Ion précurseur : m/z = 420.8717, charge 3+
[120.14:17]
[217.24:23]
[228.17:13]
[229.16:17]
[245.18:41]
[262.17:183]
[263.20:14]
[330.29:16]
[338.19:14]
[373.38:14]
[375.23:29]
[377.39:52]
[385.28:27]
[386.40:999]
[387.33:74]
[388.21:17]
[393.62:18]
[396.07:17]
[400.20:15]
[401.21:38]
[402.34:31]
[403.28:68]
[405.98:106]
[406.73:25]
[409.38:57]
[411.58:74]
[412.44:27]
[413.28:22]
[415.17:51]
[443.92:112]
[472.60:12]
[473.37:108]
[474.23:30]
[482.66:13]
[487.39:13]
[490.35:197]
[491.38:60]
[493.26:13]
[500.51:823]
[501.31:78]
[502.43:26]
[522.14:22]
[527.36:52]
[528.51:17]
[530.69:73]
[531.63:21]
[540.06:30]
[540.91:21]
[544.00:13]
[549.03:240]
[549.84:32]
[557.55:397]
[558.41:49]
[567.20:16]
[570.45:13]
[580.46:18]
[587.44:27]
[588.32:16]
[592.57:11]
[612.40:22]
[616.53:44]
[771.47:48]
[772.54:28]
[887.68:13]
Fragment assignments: 527.36 y4, 771.47 y6 +PF, 386.40 y6 2+, 443.92 y7 2+ +D, 500.51 y8 2+ +L, 557.55 y9 2+ +N, 262.17 b2 +FN, 375.23 b3 +L, 490.35 b4 +D, 587.44 b5 +P, 245.18 b2-NH3, 473.37 b4-NH3, 549.03 b9-H2O 2+ or y9-NH3 2+, 474.23 b4-NH3 M+1, 491.38 b4 M+1, 528.51 y4 M+1, 772.54 y6 M+1
ID: FNLDPFNEHK [very strong]
Calculated mass: 1259.5935 Da
Precursor mass error: -0.2 ppm
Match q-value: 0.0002
Order not fixed by the main ion series: N7-K10

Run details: Sample source (organism): Selaginella moellendorffii. The sample: run type: fraction series; material: green tissue; extract: native protein extract, size exclusion chromatography; fraction: SEC fraction 05. Protease used: trypsin. Instrument | Orbitrap Fusion Lumos. Fragments were measured at unit resolution, so match them within 0.5 m/z.